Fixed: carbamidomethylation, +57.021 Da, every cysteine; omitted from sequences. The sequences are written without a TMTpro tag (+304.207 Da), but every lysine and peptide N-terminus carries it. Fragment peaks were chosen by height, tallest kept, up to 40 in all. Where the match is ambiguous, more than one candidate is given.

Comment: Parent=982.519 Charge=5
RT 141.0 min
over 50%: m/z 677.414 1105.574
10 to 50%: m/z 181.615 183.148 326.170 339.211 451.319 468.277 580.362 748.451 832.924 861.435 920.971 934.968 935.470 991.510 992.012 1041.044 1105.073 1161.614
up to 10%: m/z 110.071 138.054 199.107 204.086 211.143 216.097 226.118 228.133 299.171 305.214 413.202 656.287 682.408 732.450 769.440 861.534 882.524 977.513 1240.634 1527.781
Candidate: YITSLNEDSTVHGFLVQLPLDSENSINTEEVINAIAPEK
Match confidence: good, 90%
Modified residues: only the fixed ones
Elemental formula: C205[13C]14H349N49[15N]4O73
Calculated mass: 4907.5577 Da
Bond coverage: 18 of 38
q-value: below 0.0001
Organism: Homo sapiens
Neutral mass: 4907.559 Da
Fragment ions:
110.07: immonium H
183.15: internal LP-CO
211.14: internal LP
216.10: internal NT
228.13: internal LN
299.17: internal INA
305.21: cleaved tag
326.17: internal PLD
339.21: y3++
413.20: internal PLDS
451.32: y1
468.28: b1
580.36: y2
656.29: internal PLDSEN
677.41: y3
682.41: b3
748.45: y4
769.44: b4
832.92: b12++
861.44: b13++
861.53: y5
882.52: b5
934.97: b14++
935.47: b14++ isotope
991.51: b15++
992.01: b15++ isotope
1041.04: b16++
1105.07: b17++
1105.57: b17++ isotope
1161.61: b18++
1240.63: b8
1527.78: b11

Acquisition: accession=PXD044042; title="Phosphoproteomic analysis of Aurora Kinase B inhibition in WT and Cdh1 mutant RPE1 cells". In terms of species, the sample is from Homo sapiens. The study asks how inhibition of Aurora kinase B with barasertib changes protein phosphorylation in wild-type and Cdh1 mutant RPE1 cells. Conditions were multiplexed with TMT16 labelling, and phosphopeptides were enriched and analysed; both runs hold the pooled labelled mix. Sample details: strain: RPE1; material: cells; tmt mix: wild type and Cdh1 mutant, barasertib and untreated. Peptides were generated by digestion with trypsin. Data were collected with HCD fragmentation on Orbitrap Eclipse.